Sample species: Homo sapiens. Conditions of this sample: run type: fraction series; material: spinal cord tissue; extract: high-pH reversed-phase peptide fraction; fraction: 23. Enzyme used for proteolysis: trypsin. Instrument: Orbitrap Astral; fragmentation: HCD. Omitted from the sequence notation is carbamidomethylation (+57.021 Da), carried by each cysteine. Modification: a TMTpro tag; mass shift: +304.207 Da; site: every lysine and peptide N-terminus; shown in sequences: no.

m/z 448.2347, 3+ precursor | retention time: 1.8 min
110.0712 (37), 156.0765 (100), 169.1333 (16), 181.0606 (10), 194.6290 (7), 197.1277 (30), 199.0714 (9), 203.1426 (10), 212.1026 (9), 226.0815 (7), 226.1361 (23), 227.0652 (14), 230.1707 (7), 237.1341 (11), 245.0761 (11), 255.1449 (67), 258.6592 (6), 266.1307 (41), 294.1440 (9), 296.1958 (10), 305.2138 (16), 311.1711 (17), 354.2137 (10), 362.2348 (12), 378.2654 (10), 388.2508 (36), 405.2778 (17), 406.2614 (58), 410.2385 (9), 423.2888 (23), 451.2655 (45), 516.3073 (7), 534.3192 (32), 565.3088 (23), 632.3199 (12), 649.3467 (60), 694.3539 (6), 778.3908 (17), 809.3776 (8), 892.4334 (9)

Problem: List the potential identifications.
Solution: TQDENPVVH
Probability correct: 99%

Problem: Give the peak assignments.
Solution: 156.0765 -> y1 | 255.1449 -> y2 | 649.3467 -> b3 | 406.2614 -> b1 | 451.2655 -> y4 | 110.0712 -> imm. H | 534.3192 -> b2 | 197.1277 -> internal-PV | 565.3088 -> y5 | 226.1361 -> y4^2 | 778.3908 -> b4 | 311.1711 -> internal-NPV | 305.2138 -> intact tag | 169.1333 -> internal-PV-CO | 227.0652 -> internal-DE-H2O | 632.3199 -> b3-NH3 | 237.1341 -> y2-H2O | 245.0761 -> internal-DE | 296.1958 -> internal-PVV | 354.2137 -> y3 | 378.2654 -> a1 | 410.2385 -> internal-NPVV | 212.1026 -> internal-NP | 892.4334 -> b5 | 809.3776 -> y7 | 516.3073 -> b2-H2O | 694.3539 -> y6

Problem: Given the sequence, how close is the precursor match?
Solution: Against the calculated m/z of 448.2356, the error is -2.0 ppm.

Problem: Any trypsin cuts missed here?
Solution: Count: 0.

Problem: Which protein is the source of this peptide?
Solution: Myelin basic protein (MBP, P02686), residues 214 to 222.